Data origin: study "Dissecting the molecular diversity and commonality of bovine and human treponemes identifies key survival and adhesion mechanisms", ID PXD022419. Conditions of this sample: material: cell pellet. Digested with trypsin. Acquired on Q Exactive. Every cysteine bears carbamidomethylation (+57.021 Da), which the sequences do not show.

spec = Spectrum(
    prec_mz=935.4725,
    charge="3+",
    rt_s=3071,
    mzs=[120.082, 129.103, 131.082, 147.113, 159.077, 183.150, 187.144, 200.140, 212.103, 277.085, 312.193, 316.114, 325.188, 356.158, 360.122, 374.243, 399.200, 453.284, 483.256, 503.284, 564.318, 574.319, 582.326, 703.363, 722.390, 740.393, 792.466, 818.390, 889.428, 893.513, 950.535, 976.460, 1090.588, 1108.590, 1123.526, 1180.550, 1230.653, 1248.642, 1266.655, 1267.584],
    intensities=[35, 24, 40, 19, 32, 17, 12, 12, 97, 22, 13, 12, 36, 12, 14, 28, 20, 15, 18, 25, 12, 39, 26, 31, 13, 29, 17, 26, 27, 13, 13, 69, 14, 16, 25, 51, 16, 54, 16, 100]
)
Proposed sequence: SAPNIKEPITGGTGTISGFSADEAENLK
Certainty: 0.99
Next best: none close
PTMs: none
Calculated monoisotopic mass: 2803.3876 Da
Share of listed intensity explained: 77%
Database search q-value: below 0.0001
Protein: Protein translocase subunit SecD (secD, A0AA87NUB8)
Position in protein: 355-382
Annotated peaks: 120.08: imm. F, 129.10: y_1-18, 131.08: a_2, 147.11: y_1, 159.08: b_2, 212.10: int PN, 312.19: int PIT, 316.11: int ADE, 325.19: int PNI, 374.24: y_3, 453.28: int PNIK, 483.26: b_5, 503.28: y_4, 574.32: y_5, 582.33: int PNIKE, 703.36: y_6, 722.39: b_7-18, 740.39: b_7, 818.39: y_7, 889.43: y_8, 950.54: b_9, 976.46: y_9, 1090.59: b_11-18, 1123.53: y_10, 1180.55: y_11, 1267.58: y_12